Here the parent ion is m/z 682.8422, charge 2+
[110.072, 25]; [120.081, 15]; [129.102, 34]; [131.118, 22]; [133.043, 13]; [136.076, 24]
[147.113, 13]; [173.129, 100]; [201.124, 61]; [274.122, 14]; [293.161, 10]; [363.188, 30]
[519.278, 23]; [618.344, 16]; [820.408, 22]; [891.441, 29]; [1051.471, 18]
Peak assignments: 173.129 is a2, 201.124 is b2, 129.102 is y1-H2O, 363.188 is y3, 891.441 is y9, 519.278 is y5, 820.408 is y8, 1051.471 is y10, 618.344 is y6, 274.122 is int LC(cam), 133.043 is Imm-C(cam), 147.113 is y1
Best candidate: SLLC(cam)ASDVGVSEK 99%
Formula: C56H97N15O22S
Cleavages seen: 8 of 12
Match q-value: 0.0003
Protein match: Alpha-2-macroglobulin (A2M, F6QAD8)
Position in protein: 913-925
Organism: Equus caballus
Precursor neutral mass: 1363.670 Da
Specificity: one end was not made by the enzyme
Residues whose order the peaks leave open: S1-L2, S6-D7, G9-V10, S11-E12

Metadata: Origin (species): Equus caballus. Protease: trypsin. Measurements were performed with Q Exactive as the instrument.